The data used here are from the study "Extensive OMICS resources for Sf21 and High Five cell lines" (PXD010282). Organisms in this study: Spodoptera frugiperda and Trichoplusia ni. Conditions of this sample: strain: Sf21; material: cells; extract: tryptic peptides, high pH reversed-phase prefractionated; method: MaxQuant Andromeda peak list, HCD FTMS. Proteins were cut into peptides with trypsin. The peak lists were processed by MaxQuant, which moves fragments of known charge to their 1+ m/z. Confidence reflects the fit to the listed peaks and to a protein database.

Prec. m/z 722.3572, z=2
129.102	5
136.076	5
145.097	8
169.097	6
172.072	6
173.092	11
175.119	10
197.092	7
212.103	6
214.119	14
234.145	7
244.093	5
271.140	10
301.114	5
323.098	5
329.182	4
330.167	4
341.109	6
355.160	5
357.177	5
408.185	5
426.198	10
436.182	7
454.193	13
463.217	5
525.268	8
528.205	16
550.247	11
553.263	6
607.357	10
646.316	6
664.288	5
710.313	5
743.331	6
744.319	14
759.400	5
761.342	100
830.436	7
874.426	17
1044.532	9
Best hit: VNGEGLIPNSNDSK
Certainty: secure, 99%
Lower-ranked matches: none
Formula: C59H98N18O24
Calculated mass: 1442.7001 Da
Mass error: -0.2 ppm
Explained intensity: 65%
Bond coverage: 9 of 13
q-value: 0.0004
Observed mass: 1442.700 Da
Matched peaks:
129.102	5 y1-18
136.076	5 ?
145.097	8 ?
169.097	6 ?
172.072	6 internal-NG
173.092	11 ?
175.119	10 ?
197.092	7 b2-17
212.103	6 internal-PN
214.119	14 b2
234.145	7 y2
244.093	5 internal-GEG
271.140	10 b3
301.114	5 internal-NGE
323.098	5 ?
329.182	4 ?
330.167	4 ?
341.109	6 ?
355.160	5 ?
357.177	5 internal-GEGL
408.185	5 ?
426.198	10 ?
436.182	7 ?
454.193	13 ?
463.217	5 y4
525.268	8 ?
528.205	16 internal-PNSND
550.247	11 y5
553.263	6 b6-17
607.357	10 ?
646.316	6 ?
664.288	5 y6
710.313	5 ?
743.331	6 y7-18
744.319	14 y7-17
759.400	5 ?
761.342	100 y7
830.436	7 ?
874.426	17 y8
1044.532	9 y10